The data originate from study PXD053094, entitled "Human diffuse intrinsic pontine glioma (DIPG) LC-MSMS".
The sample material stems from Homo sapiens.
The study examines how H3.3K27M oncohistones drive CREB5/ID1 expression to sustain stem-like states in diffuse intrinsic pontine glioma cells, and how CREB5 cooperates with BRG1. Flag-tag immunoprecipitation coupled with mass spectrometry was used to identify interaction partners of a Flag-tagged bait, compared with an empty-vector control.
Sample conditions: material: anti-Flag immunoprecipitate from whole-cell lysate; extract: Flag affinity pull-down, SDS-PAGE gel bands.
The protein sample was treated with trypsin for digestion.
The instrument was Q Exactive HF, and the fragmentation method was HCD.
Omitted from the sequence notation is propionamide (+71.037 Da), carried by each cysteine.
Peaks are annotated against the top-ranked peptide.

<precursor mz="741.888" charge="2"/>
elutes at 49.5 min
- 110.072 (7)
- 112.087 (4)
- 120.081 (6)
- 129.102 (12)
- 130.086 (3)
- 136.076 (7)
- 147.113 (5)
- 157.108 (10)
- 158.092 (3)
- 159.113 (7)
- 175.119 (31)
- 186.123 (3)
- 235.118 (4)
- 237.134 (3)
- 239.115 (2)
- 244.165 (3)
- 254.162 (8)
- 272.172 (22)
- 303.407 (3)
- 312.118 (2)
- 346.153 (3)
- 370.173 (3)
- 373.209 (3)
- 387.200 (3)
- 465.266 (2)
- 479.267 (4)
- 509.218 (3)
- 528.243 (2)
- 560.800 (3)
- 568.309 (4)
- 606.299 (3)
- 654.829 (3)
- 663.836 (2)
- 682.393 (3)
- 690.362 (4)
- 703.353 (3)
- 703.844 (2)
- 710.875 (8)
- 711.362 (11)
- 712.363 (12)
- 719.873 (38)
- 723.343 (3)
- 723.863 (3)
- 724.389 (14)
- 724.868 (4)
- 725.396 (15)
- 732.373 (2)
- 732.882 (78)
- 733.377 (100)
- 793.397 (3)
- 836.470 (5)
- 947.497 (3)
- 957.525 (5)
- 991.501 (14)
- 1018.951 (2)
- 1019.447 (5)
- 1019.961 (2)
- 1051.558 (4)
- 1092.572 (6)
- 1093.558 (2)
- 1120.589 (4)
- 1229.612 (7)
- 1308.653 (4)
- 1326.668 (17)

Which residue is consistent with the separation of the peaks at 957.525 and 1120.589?
It works out to 163.064, which fits tyrosine (Y) (residue mass 163.063).

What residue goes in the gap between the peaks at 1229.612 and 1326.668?
Peak-to-peak difference 97.056; matches proline (P), residue mass 97.053.

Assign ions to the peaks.
110.072 (immonium H); 112.087 (immonium R-NH3); 136.076 (immonium Y); 157.108 (y1-H2O); 158.092 (y1-NH3); 175.119 (y1); 235.118 (internal PH); 237.134 (b2-NH3); 239.115 (internal HT); 254.162 (b2); 346.153 (y3-NH3); 373.209 (b3-H2O); 479.267 (b9++); 509.218 (y4-NH3); 560.800 (b10++); 606.299 (y11-H2O++); 654.829 (b12++); 663.836 (y12++); 690.362 (b6); 732.882 (precursor-H2O++); 733.377 (precursor-NH3++); 793.397 (y7); 957.525 (b9); 991.501 (y9); 1120.589 (b10); 1229.612 (y11); 1308.653 (b12); 1326.668 (y12)

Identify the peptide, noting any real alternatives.
RPHTPTPGIYMGR
Estimated confidence: almost certain, 99%

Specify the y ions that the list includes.
y1, y7, y9, y11 and y12.

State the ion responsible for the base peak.
The ion precursor-NH3++ accounts for m/z 733.377: the whole peptide after loss of ammonia.